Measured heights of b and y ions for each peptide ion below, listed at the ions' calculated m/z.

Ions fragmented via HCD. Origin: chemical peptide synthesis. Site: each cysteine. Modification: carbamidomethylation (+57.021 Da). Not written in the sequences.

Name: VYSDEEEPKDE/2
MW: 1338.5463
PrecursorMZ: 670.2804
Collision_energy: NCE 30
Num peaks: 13
148.060 9 y1
263.087 4 y2
263.139 39 b2
350.171 6 b3
391.182 5 y3
488.235 90 y4
617.278 15 y5
620.746 6 y10^2
746.320 11 y6
875.363 10 y7
990.390 16 y8
1077.422 100 y9
1240.485 20 y10

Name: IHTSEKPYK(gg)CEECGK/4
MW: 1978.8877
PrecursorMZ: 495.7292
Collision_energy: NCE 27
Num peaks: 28
147.113 4 y1
204.134 11 y2
251.150 100 b2
348.687 4 b6^2
352.198 13 b3
364.165 30 y3
391.644 3 y6^2
400.212 6 b9^3
428.850 16 y9^3
478.745 5 b8^2
493.208 36 y4
496.570 6 b11^3
512.713 8 y7^2
539.584 10 b12^3
543.573 6 y12^3
568.273 18 b5
577.255 49 y13^3
594.245 6 y8^2
622.942 99 y14^3
642.771 72 y9^2
696.367 7 b6
706.818 7 y10^2
771.340 14 y11^2
782.281 24 y6
808.872 14 b12^2
814.856 13 y12^2
865.380 5 y13^2
1024.419 4 y7

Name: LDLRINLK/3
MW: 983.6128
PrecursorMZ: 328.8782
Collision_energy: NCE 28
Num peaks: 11
147.113 56 y1
229.118 13 b2
260.197 19 y2
374.240 5 y3
378.758 91 y6^2
436.272 100 y7^2
487.324 7 y4
498.303 20 b4
611.388 6 b5
643.425 6 y5
725.430 29 b6

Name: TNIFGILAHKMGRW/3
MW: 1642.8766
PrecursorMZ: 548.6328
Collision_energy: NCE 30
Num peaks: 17
205.097 2 y1
216.098 100 b2
329.182 15 b3
407.711 8 y6^2
418.220 4 y3
443.229 7 y7^2
499.771 13 y8^2
549.260 8 y4
556.313 7 y9^2
584.824 60 y10^2
658.358 67 y11^2
677.355 7 y5
714.900 28 y12^2
771.922 3 y13^2
814.414 6 y6
885.451 5 y7
998.535 3 y8

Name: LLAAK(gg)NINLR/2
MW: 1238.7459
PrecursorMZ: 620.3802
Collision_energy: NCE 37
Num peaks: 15
175.119 14 y1
227.175 38 b2
288.203 6 y2
298.213 12 b3
402.246 19 y3
436.259 9 y6^2
471.778 7 y7^2
507.296 4 y8^2
515.330 18 y4
563.838 3 y9^2
629.373 62 y5
871.511 35 y6
942.548 53 y7
1013.585 100 y8
1126.669 7 y9

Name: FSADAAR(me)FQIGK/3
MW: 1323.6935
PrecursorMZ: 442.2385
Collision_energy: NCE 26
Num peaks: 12
147.113 4 y1
204.134 11 y2
235.108 7 b2
317.218 4 y3
417.253 1 y7^2
452.772 15 y8^2
510.285 15 y9^2
545.804 60 y10^2
589.320 100 y11^2
592.345 1 y5
833.499 1 y7
1019.563 2 y9

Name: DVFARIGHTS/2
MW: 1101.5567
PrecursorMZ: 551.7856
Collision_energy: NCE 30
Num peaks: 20
106.050 18 y1
207.098 45 y2
215.103 44 b2
344.156 11 y3
362.171 10 b3
371.204 5 y7^2
401.178 7 y4
433.208 3 b4
444.738 62 y8^2
448.741 68 b8^2
494.272 20 y9^2
499.264 64 b9^2
514.262 10 y5
589.309 12 b5
670.363 13 y6
702.393 9 b6
741.400 45 y7
759.415 48 b7
888.469 100 y8
896.474 49 b8

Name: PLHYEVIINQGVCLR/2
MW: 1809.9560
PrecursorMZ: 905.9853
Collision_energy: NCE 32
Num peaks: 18
175.119 8 y1
348.203 37 b3
448.234 7 y3
483.276 6 b8^2
511.266 8 b4
604.324 11 y5
640.309 23 b5
732.382 11 y6
739.377 17 b6
800.917 22 y13^2
846.425 33 y7
852.461 10 b7
959.509 54 y8
1072.593 59 y9
1171.662 46 y10
1300.704 80 y11
1463.767 100 y12
1600.826 8 y13

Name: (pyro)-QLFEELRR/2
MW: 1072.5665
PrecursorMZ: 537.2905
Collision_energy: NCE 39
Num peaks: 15
175.119 100 y1
225.123 10 b2
287.177 52 y4^2
331.220 5 y2
351.698 12 y5^2
372.192 35 b3
425.233 25 y6^2
444.304 8 y3
481.775 4 y7^2
501.234 12 b4
573.347 9 y4
630.277 6 b5
702.389 9 y5
849.458 3 y6
899.462 15 b7